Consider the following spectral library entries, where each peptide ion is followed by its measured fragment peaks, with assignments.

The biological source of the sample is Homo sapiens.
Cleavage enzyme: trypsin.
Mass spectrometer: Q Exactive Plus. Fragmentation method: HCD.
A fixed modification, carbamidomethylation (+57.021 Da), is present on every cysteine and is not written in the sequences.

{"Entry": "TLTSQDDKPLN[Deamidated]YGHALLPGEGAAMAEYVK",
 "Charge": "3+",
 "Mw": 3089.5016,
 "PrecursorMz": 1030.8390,
 "masses": [110.071, 136.075, 147.113, 167.094, 187.145, 215.139, 233.120, 233.227, 246.182, 376.026, 399.961, 409.248, 526.970, 611.795, 646.295, 715.071, 761.054, 771.364, 772.375, 777.407, 786.377, 807.891, 813.386, 814.351, 821.892, 827.926, 828.415, 864.437, 878.428, 920.985, 934.972, 939.464, 1025.488, 1076.485, 1101.539, 1102.056, 1125.533, 1166.123, 1176.611, 1214.604, 1222.575, 1254.639, 1280.625, 1310.675, 1335.659, 1338.622, 1439.663, 1448.745, 1519.795],
 "heights": [5, 9, 7, 5, 11, 7, 4, 4, 6, 4, 4, 5, 4, 12, 6, 6, 6, 6, 7, 6, 20, 6, 5, 5, 44, 7, 6, 11, 51, 8, 46, 13, 7, 8, 7, 6, 7, 6, 5, 9, 100, 5, 5, 6, 16, 6, 7, 8, 6],
 "ion": ["H immonium", "Y immonium", "y1", "", "a2", "b2", "", "", "y2", "", "", "y3", "", "y12²⁺", "b6", "", "", "", "", "", "b14²⁺", "", "b15-NH3²⁺", "", "b15²⁺", "", "", "y8-H2O", "b16²⁺", "", "b17²⁺", "y9", "", "", "y21²⁺", "", "y11", "", "", "b11", "y12", "", "y24²⁺", "", "y13", "", "", "y14", "y15"]}
Confidence in the match: 0.90

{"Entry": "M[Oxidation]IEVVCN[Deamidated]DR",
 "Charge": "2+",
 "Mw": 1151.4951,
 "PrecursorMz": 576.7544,
 "masses": [110.071, 112.086, 129.102, 136.076, 147.113, 147.362, 169.134, 171.152, 175.119, 197.128, 225.098, 233.132, 240.342, 261.127, 268.315, 272.165, 274.214, 277.856, 290.145, 324.166, 390.170, 405.174, 478.235, 489.238, 508.231, 532.286, 538.836, 544.758, 565.202, 664.268, 720.349, 752.366, 763.337, 805.415, 892.382, 1015.450],
 "heights": [26, 9, 23, 27, 15, 10, 38, 12, 30, 11, 11, 100, 12, 28, 12, 10, 11, 13, 81, 20, 39, 13, 24, 11, 28, 25, 13, 21, 37, 49, 48, 18, 52, 15, 90, 23],
 "ion": ["", "R-NH3 immonium", "", "", "", "", "", "", "y1", "b2-CH4SO", "", "a2", "", "b2", "", "", "", "", "y2", "", "b3", "y3", "", "b4", "", "", "", "prec-CH4SO²⁺", "y4", "y5", "", "", "y6", "", "y7", ""]}
Confidence in the match: 0.99